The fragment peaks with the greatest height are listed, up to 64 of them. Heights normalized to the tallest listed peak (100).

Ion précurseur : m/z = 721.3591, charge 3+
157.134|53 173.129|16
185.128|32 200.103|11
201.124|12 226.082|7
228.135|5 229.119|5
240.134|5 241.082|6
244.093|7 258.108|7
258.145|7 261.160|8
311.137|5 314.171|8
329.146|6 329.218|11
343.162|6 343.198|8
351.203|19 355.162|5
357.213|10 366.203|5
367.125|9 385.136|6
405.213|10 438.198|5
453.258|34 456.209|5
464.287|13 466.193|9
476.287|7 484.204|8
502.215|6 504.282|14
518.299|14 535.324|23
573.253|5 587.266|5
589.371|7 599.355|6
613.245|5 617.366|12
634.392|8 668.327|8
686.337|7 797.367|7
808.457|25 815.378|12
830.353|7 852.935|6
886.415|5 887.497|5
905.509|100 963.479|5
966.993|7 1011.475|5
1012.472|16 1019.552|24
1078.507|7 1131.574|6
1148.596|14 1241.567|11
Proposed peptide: ALEN[+0.9840]GTVEAQENPSSVALGFK (confidence 95%)
PTMs: deamidation on N4
Elemental formula: C93H148N24O35
Calculated monoisotopic mass: 2161.0539 Da
Matched intensity: 69%
Neutral mass: 2161.055 Da
Residues whose order the peaks leave open: A1-L2, N4-T6, G19-K21
Annotation:
a2	157.134
int. TV-28	173.129
b2	185.128
int. AQ	200.103
int. TV	201.124
int. EN-18	226.082
int. VE	229.119
int. GTV-18	240.134
int. EN	244.093
int. QE	258.108
int. GTV	258.145
int. EAQ-18	311.137
b3	314.171
int. EAQ	329.146
y3	351.203
y9^2	453.258
y4	464.287
y5-17	518.299
y5	535.324
b6	587.266
y6-17	617.366
y6	634.392
b7-18	668.327
b7	686.337
b8-18	797.367
y8	808.457
b8	815.378
b9	886.415
y9-18	887.497
y9	905.509
y10	1019.552
y11-17	1131.574
y11	1148.596

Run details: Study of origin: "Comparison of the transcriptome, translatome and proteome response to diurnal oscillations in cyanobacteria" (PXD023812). The sample material stems from Synechocystis sp. PCC 6803 substr. GT-I. Enzymatic digestion was performed using trypsin. Data were collected with HCD fragmentation on Q Exactive HF.